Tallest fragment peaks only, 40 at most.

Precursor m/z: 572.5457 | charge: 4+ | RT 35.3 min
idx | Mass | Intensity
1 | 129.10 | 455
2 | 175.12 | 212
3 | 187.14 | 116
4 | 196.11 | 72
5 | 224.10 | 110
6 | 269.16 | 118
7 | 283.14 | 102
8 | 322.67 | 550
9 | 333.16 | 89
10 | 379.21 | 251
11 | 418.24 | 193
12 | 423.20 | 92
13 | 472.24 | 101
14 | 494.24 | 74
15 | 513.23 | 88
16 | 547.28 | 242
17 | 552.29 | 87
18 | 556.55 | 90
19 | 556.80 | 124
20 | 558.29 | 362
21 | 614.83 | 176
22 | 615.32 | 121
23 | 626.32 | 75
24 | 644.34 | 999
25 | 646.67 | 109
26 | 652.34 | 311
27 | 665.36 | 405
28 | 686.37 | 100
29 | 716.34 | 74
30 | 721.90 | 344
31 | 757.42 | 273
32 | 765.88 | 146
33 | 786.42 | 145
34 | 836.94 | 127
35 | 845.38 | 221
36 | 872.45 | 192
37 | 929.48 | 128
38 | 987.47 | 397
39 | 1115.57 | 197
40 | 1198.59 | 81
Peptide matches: {"M(ox)GKPGQTEITLKDDLPEKDR": "99%"}
Molecular formula: C96H163N27O35S
Theoretical neutral mass: 2286.1526 Da
Mass error: +0.5 ppm
Matched intensity: 85%
Backbone bonds with an ion: 15 of 19
Protein: Protein TIC110, chloroplastic (KIW84_021671, A0A9D5B4A8)
Position in protein: 681-700
Observed mass: 2286.154 Da
Fragment ions: y(1)+ 175.12; y(3)+ 418.24; y(4)+ 547.28; y(5)+ 644.34; y(5)++ 322.67; y(6)+ 757.42; y(6)++ 379.21; y(7)+ 872.45; y(8)+ 987.47; y(8)++ 494.24; y(9)+ 1115.57; y(9)++ 558.29; y(10)++ 614.83; y(11)++ 665.36; y(12)++ 721.90; y(13)++ 786.42; y(14)++ 836.94; y(16)++ 929.48; y(17)+++ 652.34; b(3)+ 333.16; b(7)+ 716.34; b(8)+ 845.38; b(8)++ 423.20; b(14)++ 765.88; b(3)-CH4SO+ 269.16; parent-CH4SO++++ 556.55; PGQ internal 283.14; QTEI internal 472.24; PGQTE internal 513.23; PGQTEI internal 626.32; parent-CH4SO++++ M+1 556.80

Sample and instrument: The material is from Lathyrus oleraceus. Pea chloroplasts were lysed, and membranes were separated on discontinuous then continuous sucrose gradients. Fractions were TCA-precipitated, gel-loaded and digested in-gel with trypsin. Peptides were run by nano-LC-MS/MS on a CSH C18 column with an Orbitrap Eclipse and searched with Mascot. Sample conditions: material: chloroplast membrane fraction; extract: sucrose gradient membrane fraction, in-gel tryptic digest. Proteins were subjected to digestion with trypsin. Instrument: Orbitrap Eclipse.